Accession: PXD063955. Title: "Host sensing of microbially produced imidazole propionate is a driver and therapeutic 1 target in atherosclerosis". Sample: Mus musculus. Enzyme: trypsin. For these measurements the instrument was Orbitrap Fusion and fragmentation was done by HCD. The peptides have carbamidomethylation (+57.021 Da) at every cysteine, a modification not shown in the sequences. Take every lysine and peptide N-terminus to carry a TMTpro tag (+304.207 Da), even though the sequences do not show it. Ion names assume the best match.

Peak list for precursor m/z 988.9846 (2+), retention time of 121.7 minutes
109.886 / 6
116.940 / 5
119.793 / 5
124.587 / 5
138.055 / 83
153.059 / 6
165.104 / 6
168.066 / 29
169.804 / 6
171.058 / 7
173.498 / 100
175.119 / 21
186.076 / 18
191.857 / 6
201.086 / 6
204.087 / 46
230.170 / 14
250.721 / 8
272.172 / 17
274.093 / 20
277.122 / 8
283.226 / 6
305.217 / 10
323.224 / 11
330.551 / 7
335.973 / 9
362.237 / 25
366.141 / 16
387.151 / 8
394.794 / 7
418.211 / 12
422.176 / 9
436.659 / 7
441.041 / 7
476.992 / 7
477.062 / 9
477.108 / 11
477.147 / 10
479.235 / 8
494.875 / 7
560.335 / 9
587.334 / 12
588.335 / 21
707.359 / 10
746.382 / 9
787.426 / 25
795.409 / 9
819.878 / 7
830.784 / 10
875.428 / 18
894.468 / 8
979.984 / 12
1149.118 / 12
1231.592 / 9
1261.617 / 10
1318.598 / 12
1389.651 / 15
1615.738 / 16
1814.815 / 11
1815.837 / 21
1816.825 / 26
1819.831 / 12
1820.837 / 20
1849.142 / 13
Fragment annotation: y1 +R at 175.119 | y7 at 746.382 | y8 +E at 875.428 | y12 at 1318.598 | y13 +A at 1389.651 | y15 +PE at 1615.738 | b1 +G at 362.237 | b3 +PE at 588.335 | b6 +AGA at 787.426 | b9 +WEE at 1231.592 | a3 at 560.335 | precursor-H2O++ at 979.984 | intact tag at 305.217
Suggested sequence: GPEAGAWEEETGGLNR
Conf.: 0.90
PTMs: only the fixed ones
Molecular formula: C78[13C]7H130N22[15N]2O30
Error: -0.7 ppm
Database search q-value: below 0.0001
From protein: Ras and Rab interactor 1 (Rin1, Q921Q7)
Position in protein: 712-727
Observed mass: 1975.955 Da
Residues the ladder does not order: P2-E3, G5-A6, W7-E8, E10-N15